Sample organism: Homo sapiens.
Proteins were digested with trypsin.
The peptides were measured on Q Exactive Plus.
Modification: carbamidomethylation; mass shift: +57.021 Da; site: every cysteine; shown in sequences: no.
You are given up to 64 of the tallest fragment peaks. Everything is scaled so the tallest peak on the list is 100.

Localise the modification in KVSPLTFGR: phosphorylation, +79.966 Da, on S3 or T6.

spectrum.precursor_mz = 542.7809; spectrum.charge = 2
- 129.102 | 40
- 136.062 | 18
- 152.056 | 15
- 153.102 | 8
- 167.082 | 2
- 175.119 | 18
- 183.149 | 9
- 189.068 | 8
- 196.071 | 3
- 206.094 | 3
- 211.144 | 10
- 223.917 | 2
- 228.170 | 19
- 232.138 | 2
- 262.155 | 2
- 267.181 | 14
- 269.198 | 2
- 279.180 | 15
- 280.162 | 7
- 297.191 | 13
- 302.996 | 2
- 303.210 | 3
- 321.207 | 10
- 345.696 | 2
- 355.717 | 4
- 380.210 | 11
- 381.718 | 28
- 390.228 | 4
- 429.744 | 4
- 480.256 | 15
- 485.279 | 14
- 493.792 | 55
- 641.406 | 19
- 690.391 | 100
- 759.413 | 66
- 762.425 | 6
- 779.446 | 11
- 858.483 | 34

The modification is assigned to S3: KVS[+79.9663]PLTFGR. A fit to y6++ at 345.696, y4+ at 480.256 and y6+ at 690.391 is obtained with S3 and not with T6.

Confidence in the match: confident, 99%
Identified fragments: 175.119 [y1+] | 211.144 [b2-NH3+] | 228.170 [b2+] | 232.138 [y2+] | 297.191 [b3-H3PO4+] | 345.696 [y6++] | 380.210 [y7-H3PO4++] | 429.744 [y8-H3PO4++] | 480.256 [y4+] | 493.792 [prec-H3PO4++] | 690.391 [y6+] | 759.413 [y7-H3PO4+] | 858.483 [y8-H3PO4+]